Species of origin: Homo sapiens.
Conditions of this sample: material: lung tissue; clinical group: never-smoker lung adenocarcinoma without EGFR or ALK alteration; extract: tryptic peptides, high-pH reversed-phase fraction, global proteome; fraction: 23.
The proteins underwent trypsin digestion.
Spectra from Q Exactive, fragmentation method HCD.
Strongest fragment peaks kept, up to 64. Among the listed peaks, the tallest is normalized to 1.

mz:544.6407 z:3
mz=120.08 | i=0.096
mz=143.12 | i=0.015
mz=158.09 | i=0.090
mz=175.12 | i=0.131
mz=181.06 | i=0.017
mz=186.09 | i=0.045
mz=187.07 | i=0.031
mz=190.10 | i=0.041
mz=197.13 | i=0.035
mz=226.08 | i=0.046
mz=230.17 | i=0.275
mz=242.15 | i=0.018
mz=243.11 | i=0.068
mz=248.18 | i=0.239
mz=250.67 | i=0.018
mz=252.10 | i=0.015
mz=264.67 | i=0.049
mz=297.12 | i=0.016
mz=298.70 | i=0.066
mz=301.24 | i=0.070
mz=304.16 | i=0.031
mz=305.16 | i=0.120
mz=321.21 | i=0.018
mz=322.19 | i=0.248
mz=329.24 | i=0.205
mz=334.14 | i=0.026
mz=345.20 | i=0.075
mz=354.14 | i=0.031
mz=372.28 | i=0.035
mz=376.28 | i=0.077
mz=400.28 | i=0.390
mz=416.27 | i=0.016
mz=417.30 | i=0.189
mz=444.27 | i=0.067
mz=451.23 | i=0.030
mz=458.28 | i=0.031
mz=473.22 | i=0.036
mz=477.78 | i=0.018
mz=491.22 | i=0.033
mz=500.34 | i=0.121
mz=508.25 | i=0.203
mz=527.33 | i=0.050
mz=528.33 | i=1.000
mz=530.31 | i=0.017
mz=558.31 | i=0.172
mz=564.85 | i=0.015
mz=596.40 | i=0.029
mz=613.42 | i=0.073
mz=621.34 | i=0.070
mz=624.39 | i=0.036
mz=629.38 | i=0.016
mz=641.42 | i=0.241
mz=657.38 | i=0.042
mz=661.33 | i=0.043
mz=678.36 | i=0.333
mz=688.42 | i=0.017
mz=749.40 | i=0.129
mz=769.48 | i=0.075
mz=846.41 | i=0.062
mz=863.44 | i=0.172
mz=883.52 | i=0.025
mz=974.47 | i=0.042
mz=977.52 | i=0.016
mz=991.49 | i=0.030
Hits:
1) (+229.16)-VAQIQNAGLGEFR, 0.99
Chemical formula: C69[13C]4H119N20[15N]O21; Monoisotopic mass: 1630.8994 Da; Intensity explained: 75%; Bond coverage: 12 of 12; Protein match: Pre-mRNA-splicing factor ISY1 homolog (ISY1, Q9ULR0); Location: 57-69; Neutral mass: 1630.900 Da
Fragment matches: 120.08 Imm-F; 158.09 y1-NH3+; 175.12 y1+; 186.09 internal NA; 187.07 internal GE; 230.17 tag ion; 242.15 internal QI; 243.11 internal QN; 301.24 a1+; 305.16 y2-NH3+; 322.19 y2+; 329.24 b1+; 334.14 internal GEF; 372.28 a2+; 400.28 b2+; 451.23 y3+; 491.22 y4-NH3+; 500.34 a3+; 508.25 y4+; 528.33 b3+; 613.42 a4+; 621.34 y5+; 624.39 b4-NH3+; 641.42 b4+; 661.33 y6-NH3+; 678.36 y6+; 749.40 y7+; 769.48 b5+; 846.41 y8-NH3+; 863.44 y8+; 883.52 b6+; 974.47 y9-NH3+; 991.49 y9+